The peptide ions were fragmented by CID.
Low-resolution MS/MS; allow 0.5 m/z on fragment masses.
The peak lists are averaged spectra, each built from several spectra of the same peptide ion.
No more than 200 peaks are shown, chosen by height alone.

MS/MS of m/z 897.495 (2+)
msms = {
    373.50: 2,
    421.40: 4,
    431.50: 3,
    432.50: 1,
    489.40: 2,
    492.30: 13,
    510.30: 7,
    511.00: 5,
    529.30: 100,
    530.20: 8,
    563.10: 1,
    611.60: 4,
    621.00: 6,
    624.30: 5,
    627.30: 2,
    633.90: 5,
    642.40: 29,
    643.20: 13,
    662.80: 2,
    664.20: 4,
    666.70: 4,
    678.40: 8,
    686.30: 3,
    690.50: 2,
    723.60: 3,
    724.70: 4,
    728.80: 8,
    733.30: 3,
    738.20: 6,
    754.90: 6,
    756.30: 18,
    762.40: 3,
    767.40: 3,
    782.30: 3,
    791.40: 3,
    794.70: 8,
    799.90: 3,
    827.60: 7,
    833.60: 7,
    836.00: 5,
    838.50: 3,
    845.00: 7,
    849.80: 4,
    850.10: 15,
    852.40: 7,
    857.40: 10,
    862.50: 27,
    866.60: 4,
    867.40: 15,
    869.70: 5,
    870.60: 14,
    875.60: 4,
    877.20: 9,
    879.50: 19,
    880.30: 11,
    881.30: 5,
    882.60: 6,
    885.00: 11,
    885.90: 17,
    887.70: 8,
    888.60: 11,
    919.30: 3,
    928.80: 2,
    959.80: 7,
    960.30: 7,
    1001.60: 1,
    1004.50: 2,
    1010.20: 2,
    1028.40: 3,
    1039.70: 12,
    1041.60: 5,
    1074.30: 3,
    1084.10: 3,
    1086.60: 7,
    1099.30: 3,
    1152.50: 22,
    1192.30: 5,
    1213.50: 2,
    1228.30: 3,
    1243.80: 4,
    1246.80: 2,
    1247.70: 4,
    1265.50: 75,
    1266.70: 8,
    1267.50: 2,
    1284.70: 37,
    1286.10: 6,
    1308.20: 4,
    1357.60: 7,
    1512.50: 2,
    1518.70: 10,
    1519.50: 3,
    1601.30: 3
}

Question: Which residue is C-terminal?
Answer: Arginine (R)

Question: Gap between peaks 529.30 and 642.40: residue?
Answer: gap=113.10; residue=leucine or isoleucine (L/I); residue mass=113.08

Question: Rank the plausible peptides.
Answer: E[-18.0106]IITAPLDGM[+15.9949]ILPGVTR
Est. probability: 99%
Alternative assignments: none found

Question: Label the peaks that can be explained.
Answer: 492.30 b5-H2O, 510.30 b5, 529.30 y5, 530.20 y5 isotope, 624.30 y6-H2O, 642.40 y6, 728.80 y14++, 888.60 precursor-H2O++, 1039.70 b10, 1152.50 b11, 1247.70 b12-H2O, 1265.50 b12, 1266.70 b12 isotope, 1284.70 y12, 1518.70 b15, 1519.50 b15 isotope